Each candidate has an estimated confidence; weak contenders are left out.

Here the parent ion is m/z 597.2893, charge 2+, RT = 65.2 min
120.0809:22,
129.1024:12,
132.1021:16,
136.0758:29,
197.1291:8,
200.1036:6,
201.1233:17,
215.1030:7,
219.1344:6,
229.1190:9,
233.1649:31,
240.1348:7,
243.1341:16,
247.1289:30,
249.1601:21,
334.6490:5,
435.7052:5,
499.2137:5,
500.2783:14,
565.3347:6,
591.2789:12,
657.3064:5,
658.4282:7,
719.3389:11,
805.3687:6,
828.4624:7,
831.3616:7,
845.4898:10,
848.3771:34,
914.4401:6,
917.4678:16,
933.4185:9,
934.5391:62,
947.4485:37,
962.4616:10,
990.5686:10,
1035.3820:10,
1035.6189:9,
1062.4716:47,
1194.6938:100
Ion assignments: 132.1021: y1 +L; 247.1289: y2 +D; 591.2789: b5; 719.3389: b6 +Q; 848.3771: b7 +E; 947.4485: b8 +V; 1062.4716: b9 +D; 229.1190: y2-H2O; 240.1348: b2-H2O; 831.3616: b7-NH3; 120.0809: imm. F
ID: KEFGEQEVDL
Match confidence: firm
Modified residues: none; Mass error: +2.4 ppm; Share of listed intensity explained: 34%; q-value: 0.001; Species: Homo sapiens; Precursor neutral mass: 1192.564 Da; Order not shown by the fragments: K1-E5

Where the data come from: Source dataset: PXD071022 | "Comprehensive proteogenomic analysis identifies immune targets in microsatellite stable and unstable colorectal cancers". Source organism: Homo sapiens. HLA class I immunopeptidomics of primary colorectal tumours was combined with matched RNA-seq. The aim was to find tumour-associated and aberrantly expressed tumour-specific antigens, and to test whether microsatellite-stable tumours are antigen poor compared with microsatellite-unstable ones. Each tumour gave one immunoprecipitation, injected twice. The sample: material: primary tumor tissue (colon); clinical group: colorectal adenocarcinoma; extract: HLA class I peptides (W6/32 immunoprecipitation). Enzyme: none (no digestion step). MS instrument: Orbitrap Ascend.